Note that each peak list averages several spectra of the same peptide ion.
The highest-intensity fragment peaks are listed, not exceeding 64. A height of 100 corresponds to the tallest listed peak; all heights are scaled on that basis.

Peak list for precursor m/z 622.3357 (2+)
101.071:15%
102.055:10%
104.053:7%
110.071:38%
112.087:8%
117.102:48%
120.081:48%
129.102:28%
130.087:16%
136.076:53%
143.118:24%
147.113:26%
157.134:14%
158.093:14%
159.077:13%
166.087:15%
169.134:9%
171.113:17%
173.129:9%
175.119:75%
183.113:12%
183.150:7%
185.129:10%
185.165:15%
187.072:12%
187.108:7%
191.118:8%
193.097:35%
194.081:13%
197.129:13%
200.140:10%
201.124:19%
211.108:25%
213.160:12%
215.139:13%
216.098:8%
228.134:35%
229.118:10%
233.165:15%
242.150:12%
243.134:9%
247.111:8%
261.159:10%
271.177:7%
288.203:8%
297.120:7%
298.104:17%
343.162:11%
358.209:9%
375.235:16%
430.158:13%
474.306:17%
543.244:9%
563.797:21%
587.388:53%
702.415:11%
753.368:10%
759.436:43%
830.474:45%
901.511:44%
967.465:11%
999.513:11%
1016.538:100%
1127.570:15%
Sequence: VQN[Deamidated]AAGDIVSLR, 0.99
Chemical formula: C52H90N16O19
Matched intensity: 55%
Cleavages seen: 10 of 11
Species: Escherichia coli
Order taken from the database: V1-Q2
Annotation:
101.071:15% <immonium Q>
102.055:10% <n/a>
104.053:7% <n/a>
110.071:38% <n/a>
112.087:8% <immonium R-NH3>
117.102:48% <n/a>
120.081:48% <n/a>
129.102:28% <n/a>
130.087:16% <n/a>
136.076:53% <n/a>
143.118:24% <n/a>
147.113:26% <n/a>
157.134:14% <n/a>
158.093:14% <y1-NH3>
159.077:13% <internal-N[Deamidated]A-CO>
166.087:15% <n/a>
169.134:9% <n/a>
171.113:17% <n/a>
173.129:9% <internal-SL-CO>
175.119:75% <y1>
183.113:12% <internal-SL-H2O>
183.150:7% <n/a>
185.129:10% <n/a>
185.165:15% <internal-IV-CO>
187.072:12% <internal-N[Deamidated]A>
187.108:7% <internal-VS>
191.118:8% <n/a>
193.097:35% <n/a>
194.081:13% <n/a>
197.129:13% <n/a>
200.140:10% <a2>
201.124:19% <internal-SL>
211.108:25% <b2-NH3>
213.160:12% <internal-IV>
215.139:13% <n/a>
216.098:8% <n/a>
228.134:35% <b2>
229.118:10% <internal-DI>
233.165:15% <n/a>
242.150:12% <n/a>
243.134:9% <n/a>
247.111:8% <n/a>
261.159:10% <n/a>
271.177:7% <y2-NH3>
288.203:8% <y2>
297.120:7% <n/a>
298.104:17% <n/a>
343.162:11% <b3>
358.209:9% <y3-NH3>
375.235:16% <y3>
430.158:13% <n/a>
474.306:17% <y4>
543.244:9% <n/a>
563.797:21% <y11-H2O++>
587.388:53% <y5>
702.415:11% <y6>
753.368:10% <n/a>
759.436:43% <y7>
830.474:45% <y8>
901.511:44% <y9>
967.465:11% <n/a>
999.513:11% <y10-NH3>
1016.538:100% <y10>
1127.570:15% <y11-NH3>

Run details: The origin of the sample is Escherichia coli. Fragmentation was done with HCD.